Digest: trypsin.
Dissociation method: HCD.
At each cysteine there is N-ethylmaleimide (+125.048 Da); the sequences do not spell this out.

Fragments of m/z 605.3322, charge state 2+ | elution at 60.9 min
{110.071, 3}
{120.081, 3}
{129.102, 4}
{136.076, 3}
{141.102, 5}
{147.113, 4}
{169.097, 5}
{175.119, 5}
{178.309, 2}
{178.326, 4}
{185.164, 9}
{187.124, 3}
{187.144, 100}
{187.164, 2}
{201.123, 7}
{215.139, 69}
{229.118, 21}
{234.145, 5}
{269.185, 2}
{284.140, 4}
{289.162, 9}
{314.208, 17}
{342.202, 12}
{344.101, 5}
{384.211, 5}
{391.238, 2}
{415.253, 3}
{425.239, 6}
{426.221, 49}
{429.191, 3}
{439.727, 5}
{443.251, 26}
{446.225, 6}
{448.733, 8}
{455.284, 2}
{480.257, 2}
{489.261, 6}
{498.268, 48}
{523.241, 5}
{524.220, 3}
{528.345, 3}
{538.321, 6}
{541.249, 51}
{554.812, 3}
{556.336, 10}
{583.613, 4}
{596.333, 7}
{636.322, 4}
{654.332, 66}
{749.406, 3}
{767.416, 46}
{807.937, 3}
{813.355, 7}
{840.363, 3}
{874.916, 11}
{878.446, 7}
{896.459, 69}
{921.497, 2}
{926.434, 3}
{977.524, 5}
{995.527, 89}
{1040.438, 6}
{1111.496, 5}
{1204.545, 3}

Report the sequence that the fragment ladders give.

Precursor m/z = 605.3322, charge = 2+, neutral mass = 1208.650 Da.

The y ladder begins at 19.018 (water plus a proton) and is read from the C-terminus:
y1 175.119: +156.101 = R
y2 289.162: +114.043 = N
y3 426.221: +137.059 = H
y4 541.249: +115.028 = D
y5 654.332: +113.083 = L/I
y6 767.416: +113.084 = L/I
y7 896.459: +129.043 = E
y8 995.527: +99.068 = V
The gap from the last y ion to the whole peptide (MH+) is 214.13, which corresponds to a mass that would fit L/I + T

Starting from a proton (1.007), the b series reads from the N-terminus:
b2 215.139: +214.132 = a mass that would fit L/I + T
b3 314.208: +99.069 = V
b4 443.251: +129.043 = E
b5 556.336: +113.085 = L/I
b(n) 921.497: +365.161 = a gap that this step does not resolve
MH+ - H2O - last b ion: 270.15 = a mass that would fit N + R

Reading, N- to C-terminus: [214.132 Da]VELLDHNR (unresolved stretches are given as masses). Read L as L or I.

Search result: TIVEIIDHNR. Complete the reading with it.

- TI: calculated 214.132, observed 214.132
The peptide's calculated mass is 1208.651 Da.

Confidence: 99%
Assignments: 187.144 a(2) | 995.527 y(8) | 896.459 y(7) | 215.139 b(2) | 654.332 y(5) | 541.249 y(4) | 426.221 y(3) | 498.268 y(8)^2 | 767.416 y(6) | 443.251 b(4) | 229.118 VE internal | 314.208 b(3) | 342.202 IVE internal | 556.336 b(5) | 289.162 y(2) | 448.733 y(7)^2 | 201.123 VE-28 internal | 596.333 precursor-18^2 | 878.446 y(7)-18 | 425.239 b(4)-18 | 489.261 y(8)-18^2 | 538.321 b(5)-18 | 175.119 y(1) | 439.727 y(7)-18^2 | 977.524 y(8)-18 | 384.211 y(6)^2 | 523.241 y(4)-18 | 636.322 y(5)-18 | 524.220 y(4)-17 | 415.253 a(4) | 110.071 immonium H | 749.406 y(6)-18 | 554.812 y(9)^2 | 455.284 IVEI internal | 921.497 b(8)